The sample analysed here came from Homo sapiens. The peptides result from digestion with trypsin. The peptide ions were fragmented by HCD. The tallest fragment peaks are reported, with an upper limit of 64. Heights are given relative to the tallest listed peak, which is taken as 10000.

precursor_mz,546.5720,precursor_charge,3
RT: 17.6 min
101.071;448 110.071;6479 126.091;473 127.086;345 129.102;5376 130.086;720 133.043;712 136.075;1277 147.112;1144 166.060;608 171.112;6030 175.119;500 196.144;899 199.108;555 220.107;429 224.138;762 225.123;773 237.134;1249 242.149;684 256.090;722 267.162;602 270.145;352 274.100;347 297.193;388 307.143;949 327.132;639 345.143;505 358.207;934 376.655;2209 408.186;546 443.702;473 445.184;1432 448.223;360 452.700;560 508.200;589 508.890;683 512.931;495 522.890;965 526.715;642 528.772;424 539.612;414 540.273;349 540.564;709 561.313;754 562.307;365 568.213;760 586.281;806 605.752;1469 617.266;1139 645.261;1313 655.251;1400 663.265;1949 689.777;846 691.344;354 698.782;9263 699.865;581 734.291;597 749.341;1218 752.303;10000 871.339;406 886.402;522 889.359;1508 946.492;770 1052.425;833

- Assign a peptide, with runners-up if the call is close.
  [Acetyl]-AKADSAYHPSC[Carbamidomethyl]TC[Carbamidomethyl]K, probability 99%

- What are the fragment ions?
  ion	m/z
y6	752.303
y12++	698.782
immonium H	110.071
y1-H2O	129.102
y6++	376.655
y11++	663.265
y7	889.359
y10++	605.752
y7++	445.184
y5	655.251
immonium Y	136.075
b7	749.341
y1	147.112
y2	307.143
y12-H2O++	689.777
y8	1052.425
b6	586.281
b2-NH3	225.123
b2-H2O	224.138
internal-ADS-H2O	256.090
y1-NH3	130.086
immonium C(cam)	133.043
parent-H2O+++	540.564
b2	242.149
y13+++	508.890
y8++	526.715
y6-H2O	734.291
y3	408.186
b8	886.402
b8++	443.702
internal-ADS	274.100